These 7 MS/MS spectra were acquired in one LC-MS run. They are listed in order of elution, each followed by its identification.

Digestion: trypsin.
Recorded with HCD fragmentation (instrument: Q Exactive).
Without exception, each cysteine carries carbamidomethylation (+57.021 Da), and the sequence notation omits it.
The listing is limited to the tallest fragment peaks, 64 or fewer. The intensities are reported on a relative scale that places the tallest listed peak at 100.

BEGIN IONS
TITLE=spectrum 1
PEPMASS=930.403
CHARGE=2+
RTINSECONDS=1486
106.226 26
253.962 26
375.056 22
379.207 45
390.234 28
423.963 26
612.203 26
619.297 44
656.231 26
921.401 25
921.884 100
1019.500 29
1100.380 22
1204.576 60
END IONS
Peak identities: y3 (390.234), y5 (619.297), y9 (1019.500), y11 (1204.576), b5 (656.231), precursor-H2O^2 (921.401), precursor-NH3^2 (921.884)
Best hit: CPTCHGQGETINDKDK
Match confidence: probable
Mods: only the fixed ones | Share of listed intensity explained: 62% | Cleavages seen: 4 of 15

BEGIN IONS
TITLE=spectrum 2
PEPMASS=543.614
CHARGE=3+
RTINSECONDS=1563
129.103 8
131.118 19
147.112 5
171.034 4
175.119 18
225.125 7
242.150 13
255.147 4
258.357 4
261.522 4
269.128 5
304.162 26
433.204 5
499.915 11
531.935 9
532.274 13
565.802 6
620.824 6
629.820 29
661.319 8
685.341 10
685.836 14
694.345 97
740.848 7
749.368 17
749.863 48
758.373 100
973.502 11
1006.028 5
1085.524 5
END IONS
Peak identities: y1 (175.119), y2 (304.162), y3 (433.204), y4 (532.274), y5 (661.319), y8 (973.502), y10^2 (629.820), y11^2 (694.345), y12^2 (758.373), b2 (242.150), y10-H2O^2 (620.824), y11-H2O^2 (685.341), y11-NH3^2 (685.836), y12-H2O^2 (749.368), y12-NH3^2 (749.863), b2-NH3 (225.125)
Best hit: IQEERPSKEVEER
Match confidence: confident
Mods: none | Share of listed intensity explained: 81% | Cleavages seen: 9 of 12

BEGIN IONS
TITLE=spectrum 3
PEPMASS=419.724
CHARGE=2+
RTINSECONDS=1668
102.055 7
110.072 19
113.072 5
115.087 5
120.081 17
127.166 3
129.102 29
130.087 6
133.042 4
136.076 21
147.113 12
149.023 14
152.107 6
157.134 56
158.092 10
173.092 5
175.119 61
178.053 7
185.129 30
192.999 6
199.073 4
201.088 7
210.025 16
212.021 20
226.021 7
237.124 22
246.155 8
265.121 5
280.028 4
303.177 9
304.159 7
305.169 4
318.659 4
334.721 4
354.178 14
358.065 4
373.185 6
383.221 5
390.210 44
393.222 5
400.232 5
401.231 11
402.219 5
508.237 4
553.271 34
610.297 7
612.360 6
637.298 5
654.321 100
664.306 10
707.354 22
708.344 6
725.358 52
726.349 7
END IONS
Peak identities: y1 (175.119), y2 (303.177), y3 (390.210), y4 (553.271), y5 (654.321), y6 (725.358), b2 (185.129), y1-NH3 (158.092), y3-NH3 (373.185), y5-NH3 (637.298), y5-H2O^2 (318.659), y6-H2O (707.354), y6-H2O^2 (354.178), a2 (157.134), int. AT (173.092), int. TY-CO (237.124), int. TY (265.121), Imm-Y (136.076)
Best hit: LATYSQR
Match confidence: confident
Mods: none | Share of listed intensity explained: 63% | Cleavages seen: 6 of 6

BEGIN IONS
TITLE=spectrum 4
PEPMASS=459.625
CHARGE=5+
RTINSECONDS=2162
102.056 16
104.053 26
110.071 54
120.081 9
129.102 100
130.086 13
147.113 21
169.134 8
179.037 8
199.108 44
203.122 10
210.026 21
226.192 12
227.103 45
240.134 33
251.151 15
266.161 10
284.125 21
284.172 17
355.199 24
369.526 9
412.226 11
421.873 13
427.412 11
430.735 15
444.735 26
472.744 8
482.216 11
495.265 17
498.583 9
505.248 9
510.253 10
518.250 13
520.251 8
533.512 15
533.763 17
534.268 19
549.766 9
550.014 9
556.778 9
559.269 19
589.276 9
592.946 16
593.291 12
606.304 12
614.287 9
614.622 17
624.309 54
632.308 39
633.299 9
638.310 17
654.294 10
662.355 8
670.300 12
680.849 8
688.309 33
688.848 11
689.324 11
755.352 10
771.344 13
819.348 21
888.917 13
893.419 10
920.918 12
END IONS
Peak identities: y1 (147.113), y2 (284.172), y3 (412.226), y4 (559.269), y5 (688.309), y6 (819.348), y10^2 (654.294), y11^3 (482.216), y15^2 (920.918), y15^3 (614.287), y1-H2O (129.102), y1-NH3 (130.086), y2-H2O (266.161), y4-CH4SO (495.265), y5-CH4SO (624.309), y5-H2O (670.300), y6-CH4SO (755.352), a2 (169.134), int. PAD (284.125), int. PEK (355.199), int. PADLH (534.268), Imm-E (102.056), Imm-M (104.053), Imm-H (110.071), y15^3 iso1 (614.622)
Best hit: VPEKPADLHM[+15.9949]VEIMEM[+15.9949]QHK
Match confidence: probable
Mods: oxidation on M10 and oxidation on M16 | Share of listed intensity explained: 49% | Cleavages seen: 9 of 18

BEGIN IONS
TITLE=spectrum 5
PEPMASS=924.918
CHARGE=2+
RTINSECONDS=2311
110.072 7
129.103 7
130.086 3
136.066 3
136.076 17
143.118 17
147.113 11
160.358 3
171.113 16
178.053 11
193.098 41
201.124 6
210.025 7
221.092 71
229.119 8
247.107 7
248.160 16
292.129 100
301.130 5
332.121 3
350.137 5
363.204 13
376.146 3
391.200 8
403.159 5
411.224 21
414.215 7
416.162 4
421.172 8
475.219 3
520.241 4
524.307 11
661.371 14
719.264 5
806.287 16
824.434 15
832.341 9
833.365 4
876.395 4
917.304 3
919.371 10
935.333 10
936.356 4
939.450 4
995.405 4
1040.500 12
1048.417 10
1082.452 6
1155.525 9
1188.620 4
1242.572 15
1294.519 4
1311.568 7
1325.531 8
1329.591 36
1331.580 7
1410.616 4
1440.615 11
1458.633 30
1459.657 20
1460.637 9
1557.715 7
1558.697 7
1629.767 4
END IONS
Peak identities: y1 (147.113), y2 (248.160), y3 (411.224), y4 (524.307), y5 (661.371), y6 (824.434), y7 (939.450), y8 (1040.500), y9 (1155.525), y10 (1242.572), y11 (1329.591), y12 (1458.633), y13 (1557.715), b2 (221.092), b3 (292.129), b4 (391.200), b5 (520.241), b12 (1325.531), y1-H2O (129.103), y1-NH3 (130.086), y11-H2O (1311.568), y12-H2O (1440.615), a2 (193.098), a4 (363.204), int. AV-CO (143.118), int. AV (171.113), int. VE-CO (201.124), int. VE (229.119), int. YH (301.130), int. YHI (414.215), Imm-H (110.072), Imm-Y (136.076)
Best hit: GYAVESSDTDYHIYTK
Match confidence: confident
Mods: none | Share of listed intensity explained: 73% | Cleavages seen: 14 of 15

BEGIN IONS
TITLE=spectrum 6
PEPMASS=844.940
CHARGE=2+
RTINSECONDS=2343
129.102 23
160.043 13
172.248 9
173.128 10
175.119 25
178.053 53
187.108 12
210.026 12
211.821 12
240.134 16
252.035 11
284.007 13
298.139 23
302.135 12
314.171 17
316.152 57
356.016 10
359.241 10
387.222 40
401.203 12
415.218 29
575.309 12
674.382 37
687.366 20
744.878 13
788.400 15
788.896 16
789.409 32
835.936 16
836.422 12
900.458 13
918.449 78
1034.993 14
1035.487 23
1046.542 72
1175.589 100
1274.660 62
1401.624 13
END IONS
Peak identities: y1 (175.119), y3 (359.241), y5 (575.309), y6 (674.382), y7 (789.409), y8 (918.449), y9 (1046.542), y10 (1175.589), y11 (1274.660), y12^2 (687.366), y13^2 (744.878), y14^2 (788.400), b3 (316.152), b4 (415.218), b8 (900.458), b3-H2O (298.139), a2 (173.128), a4 (387.222), precursor-H2O^2 (835.936), precursor-NH3^2 (836.422), int. VS (187.108), int. SDV (302.135), int. DVV (314.171), int. SDVV (401.203), y14^2 iso1 (788.896)
Best hit: LSDVVEKEDVSEAIR
Match confidence: confident
Mods: none | Share of listed intensity explained: 77% | Cleavages seen: 12 of 14

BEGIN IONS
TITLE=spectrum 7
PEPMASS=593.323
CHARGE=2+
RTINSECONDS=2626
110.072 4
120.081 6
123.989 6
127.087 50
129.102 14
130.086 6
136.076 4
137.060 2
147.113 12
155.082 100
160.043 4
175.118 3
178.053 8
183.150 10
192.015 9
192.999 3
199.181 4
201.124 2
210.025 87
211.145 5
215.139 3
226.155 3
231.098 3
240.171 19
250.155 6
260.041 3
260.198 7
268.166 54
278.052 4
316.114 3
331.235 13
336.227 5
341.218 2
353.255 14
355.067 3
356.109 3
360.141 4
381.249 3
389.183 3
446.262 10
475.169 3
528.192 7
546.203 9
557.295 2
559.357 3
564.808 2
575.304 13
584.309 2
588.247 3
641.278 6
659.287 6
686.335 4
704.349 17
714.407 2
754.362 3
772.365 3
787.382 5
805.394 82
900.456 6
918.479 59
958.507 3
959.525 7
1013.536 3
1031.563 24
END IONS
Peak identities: y1 (147.113), y2 (260.198), y3 (331.235), y4 (446.262), y5 (575.304), y6 (704.349), y7 (805.394), y8 (918.479), y9 (1031.563), y10^2 (564.808), b2 (155.082), b3 (268.166), b4 (381.249), y1-H2O (129.102), y1-NH3 (130.086), y5-H2O (557.295), y6-H2O (686.335), y7-H2O (787.382), b3-H2O (250.155), a2 (127.087), a3 (240.171), a4 (353.255), int. PL-CO (183.150), int. PL (211.145), int. LT (215.139), int. TE (231.098), int. EDA (316.114), int. TEE (360.141), int. TEED (475.169)
Best hit: GPLLTEEDALK
Match confidence: confident
Mods: none | Share of listed intensity explained: 71% | Cleavages seen: 10 of 10